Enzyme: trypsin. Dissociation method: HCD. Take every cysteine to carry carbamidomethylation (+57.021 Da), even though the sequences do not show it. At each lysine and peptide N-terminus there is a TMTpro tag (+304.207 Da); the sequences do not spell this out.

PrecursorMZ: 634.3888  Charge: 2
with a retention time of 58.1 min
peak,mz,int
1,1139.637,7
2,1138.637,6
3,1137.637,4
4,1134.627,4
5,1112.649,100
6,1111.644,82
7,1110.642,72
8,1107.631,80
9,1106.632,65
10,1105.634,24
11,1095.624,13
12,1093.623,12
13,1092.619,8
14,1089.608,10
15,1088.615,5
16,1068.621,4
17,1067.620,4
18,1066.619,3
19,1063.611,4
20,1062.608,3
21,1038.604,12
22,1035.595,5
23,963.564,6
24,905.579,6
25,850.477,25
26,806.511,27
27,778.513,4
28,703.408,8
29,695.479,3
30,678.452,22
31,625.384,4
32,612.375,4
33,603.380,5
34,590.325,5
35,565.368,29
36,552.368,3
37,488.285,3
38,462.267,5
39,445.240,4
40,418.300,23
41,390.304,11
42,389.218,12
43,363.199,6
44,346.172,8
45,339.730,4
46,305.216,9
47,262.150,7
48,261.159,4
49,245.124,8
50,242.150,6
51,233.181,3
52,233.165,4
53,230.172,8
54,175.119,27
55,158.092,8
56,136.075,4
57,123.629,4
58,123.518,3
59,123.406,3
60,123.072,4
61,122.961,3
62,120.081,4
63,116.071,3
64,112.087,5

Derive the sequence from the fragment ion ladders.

With a charge of 2+, the precursor at m/z 634.3888 amounts to 1266.763 Da as a neutral molecule.

y series, reading in from the C-terminus, initial value water plus a proton (19.018):
y1 175.119: +156.101 = R
y2 262.150: +87.031 = S
y3 363.199: +101.049 = T
y4 462.267: +99.068 = V
y5 590.325: +128.058 = Q
y6 703.408: +113.083 = L/I
y7 850.477: +147.069 = F
Subtracting the last y ion from MH+: 417.29 = L/I with the terminal +304.21

The b ladder begins at 1.007 (a proton) and is read from the N-terminus:
b1 418.300: +417.293 = L/I with the terminal +304.21
b2 565.368: +147.068 = F
b3 678.452: +113.084 = L/I
b4 806.511: +128.059 = Q
b5 905.579: +99.068 = V
The whole peptide (MH+ - H2O) lies 344.18 above the last b ion, matching an open gap

The matched peptide is IFLQVTSR, calculated mass 1266.762 Da. The ladders do not distinguish L from I.

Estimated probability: 0.99
Marked peaks: imm. R-17 (112.09), imm. F (120.08), y1-17 (158.09), y1 (175.12), y2-17 (245.12), y2 (262.15), tag ion (305.22), y3-17 (346.17), y3 (363.20), int. FLQ (389.22), a1 (390.30), b1 (418.30), y4-17 (445.24), y4 (462.27), int. FLQV (488.29), b2 (565.37), y5 (590.33), parent-18^2 (625.38), b3 (678.45), y6 (703.41), a4 (778.51), b4 (806.51), y7 (850.48), b5 (905.58)